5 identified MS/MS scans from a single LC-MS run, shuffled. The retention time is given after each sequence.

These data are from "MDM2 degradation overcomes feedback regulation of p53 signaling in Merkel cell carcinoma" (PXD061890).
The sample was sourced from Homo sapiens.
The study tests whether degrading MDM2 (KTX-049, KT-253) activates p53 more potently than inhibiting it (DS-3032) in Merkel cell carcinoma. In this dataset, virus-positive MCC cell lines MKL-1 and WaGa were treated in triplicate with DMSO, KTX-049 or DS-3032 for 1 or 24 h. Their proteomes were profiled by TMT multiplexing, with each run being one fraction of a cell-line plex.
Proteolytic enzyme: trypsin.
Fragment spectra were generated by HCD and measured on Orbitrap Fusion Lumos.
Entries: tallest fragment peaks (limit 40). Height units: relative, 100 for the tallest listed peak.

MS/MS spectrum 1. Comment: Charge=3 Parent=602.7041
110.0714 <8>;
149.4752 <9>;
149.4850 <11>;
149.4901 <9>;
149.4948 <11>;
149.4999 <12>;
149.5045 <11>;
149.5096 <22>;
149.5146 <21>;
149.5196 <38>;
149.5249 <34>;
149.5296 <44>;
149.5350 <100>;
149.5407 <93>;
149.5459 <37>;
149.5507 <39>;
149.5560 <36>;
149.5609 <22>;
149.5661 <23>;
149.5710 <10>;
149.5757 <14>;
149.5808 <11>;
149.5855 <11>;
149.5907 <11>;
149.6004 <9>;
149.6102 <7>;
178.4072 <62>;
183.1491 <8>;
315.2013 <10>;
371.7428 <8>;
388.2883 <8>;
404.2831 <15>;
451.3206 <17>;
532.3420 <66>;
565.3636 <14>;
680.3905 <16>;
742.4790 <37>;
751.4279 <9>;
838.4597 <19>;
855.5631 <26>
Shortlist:
  [TMTpro]-VQPLLISADNK[TMTpro], very high, 99%
Matched peaks:
b1 404.28
y1 451.32
b2 532.34
y2 565.36
y3 680.39
b4 742.48
y4 751.43
y5 838.46
b5 855.56
RT (min): 54.4

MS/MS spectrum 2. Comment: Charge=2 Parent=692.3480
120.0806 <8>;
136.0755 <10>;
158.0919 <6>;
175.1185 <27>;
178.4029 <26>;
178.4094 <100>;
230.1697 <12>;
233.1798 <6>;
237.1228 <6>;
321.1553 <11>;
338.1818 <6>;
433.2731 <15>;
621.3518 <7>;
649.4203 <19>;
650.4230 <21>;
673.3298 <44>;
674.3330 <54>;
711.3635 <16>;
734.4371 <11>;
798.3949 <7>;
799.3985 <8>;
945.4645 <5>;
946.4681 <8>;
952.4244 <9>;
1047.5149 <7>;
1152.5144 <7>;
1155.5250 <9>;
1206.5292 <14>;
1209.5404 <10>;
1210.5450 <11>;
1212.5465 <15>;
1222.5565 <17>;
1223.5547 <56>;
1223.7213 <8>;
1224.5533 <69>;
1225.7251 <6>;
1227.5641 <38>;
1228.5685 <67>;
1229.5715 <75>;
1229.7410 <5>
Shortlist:
  [TMTpro]-QYDSFTYR, very high, 99%
Matched peaks:
imm. F 120.08
imm. Y 136.08
y1-NH3 158.09
y1 175.12
y2-NH3 321.16
y2 338.18
b1 433.27
y5 673.33
b3 711.36
b4 798.39
b5 945.46
RT (min): 18.6

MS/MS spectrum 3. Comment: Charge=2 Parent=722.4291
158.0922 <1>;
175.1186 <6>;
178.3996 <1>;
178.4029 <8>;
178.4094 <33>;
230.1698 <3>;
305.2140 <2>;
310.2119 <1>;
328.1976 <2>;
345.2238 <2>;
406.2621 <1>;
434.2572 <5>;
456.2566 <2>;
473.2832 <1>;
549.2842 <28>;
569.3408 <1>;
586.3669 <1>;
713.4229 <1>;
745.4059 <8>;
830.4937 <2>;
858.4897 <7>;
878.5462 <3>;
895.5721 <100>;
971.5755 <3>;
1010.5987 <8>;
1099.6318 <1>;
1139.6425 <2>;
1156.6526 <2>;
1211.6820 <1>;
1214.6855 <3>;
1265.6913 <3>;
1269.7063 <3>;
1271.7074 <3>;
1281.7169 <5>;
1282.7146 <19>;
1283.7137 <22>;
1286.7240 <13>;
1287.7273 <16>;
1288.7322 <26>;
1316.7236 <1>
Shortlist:
  [TMTpro]-EDPVLLQGIR, very high, 99%
Matched peaks:
y1-NH3 158.09
y1 175.12
intact tag 305.21
internal-PVL 310.21
y3-NH3 328.20
y3 345.22
a1 406.26
b1 434.26
y4-NH3 456.26
y4 473.28
b2 549.28
y5-NH3 569.34
y5 586.37
prec-H2O^2+ 713.42
b4 745.41
a5 830.49
b5 858.49
y8-NH3 878.55
y8 895.57
b6 971.58
y9 1010.60
b7 1099.63
b8 1156.65
RT (min): 46.1

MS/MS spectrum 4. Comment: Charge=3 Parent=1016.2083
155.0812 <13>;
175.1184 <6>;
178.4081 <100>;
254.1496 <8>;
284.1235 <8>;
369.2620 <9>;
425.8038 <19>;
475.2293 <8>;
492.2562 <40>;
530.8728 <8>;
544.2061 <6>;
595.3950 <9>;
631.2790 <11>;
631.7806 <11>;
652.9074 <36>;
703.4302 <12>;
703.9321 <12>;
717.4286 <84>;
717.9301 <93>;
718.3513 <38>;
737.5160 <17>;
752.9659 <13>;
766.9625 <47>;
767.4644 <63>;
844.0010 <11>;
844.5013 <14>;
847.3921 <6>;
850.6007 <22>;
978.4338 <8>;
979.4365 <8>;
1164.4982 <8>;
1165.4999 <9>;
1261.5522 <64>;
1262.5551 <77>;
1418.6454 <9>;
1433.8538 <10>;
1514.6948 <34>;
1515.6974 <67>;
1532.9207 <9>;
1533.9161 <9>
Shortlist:
  [TMTpro]-K[TMTpro]IPLEDEVPGVPGEMEPEPGYR, very high, 99%
Matched peaks:
internal-PG 155.08
y1 175.12
internal-VPG 254.15
internal-PGE 284.12
b1^2+ 369.26
b2^2+ 425.80
y4-NH3 475.23
y4 492.26
b4^2+ 530.87
internal-PGEME 544.21
b5^2+ 595.40
y11^2+ 631.28
y11^2+ isotope 631.78
b6^2+ 652.91
b7^2+ 717.43
b7^2+ isotope 717.93
y6 718.35
b1 737.52
b8^2+ 766.96
b8^2+ isotope 767.46
b10^2+ 844.00
b10^2+ isotope 844.50
y7 847.39
b2 850.60
y8 978.43
y8 isotope 979.44
y10 1164.50
y10 isotope 1165.50
y11 1261.55
y11 isotope 1262.56
b7 1433.85
y14 1514.69
b8 1532.92
b8 isotope 1533.92
RT (min): 63.5

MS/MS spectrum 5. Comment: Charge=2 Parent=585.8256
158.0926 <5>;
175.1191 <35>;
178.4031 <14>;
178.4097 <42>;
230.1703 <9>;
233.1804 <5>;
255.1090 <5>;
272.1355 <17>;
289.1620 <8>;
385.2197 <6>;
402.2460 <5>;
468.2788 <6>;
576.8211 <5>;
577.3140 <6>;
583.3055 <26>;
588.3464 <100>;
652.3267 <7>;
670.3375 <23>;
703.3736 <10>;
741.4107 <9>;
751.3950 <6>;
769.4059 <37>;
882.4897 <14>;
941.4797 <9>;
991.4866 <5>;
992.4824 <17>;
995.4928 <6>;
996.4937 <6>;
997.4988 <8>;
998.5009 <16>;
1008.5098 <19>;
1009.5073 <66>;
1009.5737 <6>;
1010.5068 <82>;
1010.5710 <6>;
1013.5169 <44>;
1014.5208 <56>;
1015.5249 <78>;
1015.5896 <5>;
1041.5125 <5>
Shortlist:
  [TMTpro]-YDSVINR, very high, 99%
Matched peaks:
y1-NH3 158.09
y1 175.12
y2-NH3 272.14
y2 289.16
y3-NH3 385.22
y3 402.25
b1 468.28
prec-H2O^2+ 576.82
prec-NH3^2+ 577.31
b2 583.31
y5 588.35
b3-H2O 652.33
b3 670.34
y6 703.37
a4 741.41
b4-H2O 751.40
b4 769.41
b5 882.49
RT (min): 15.5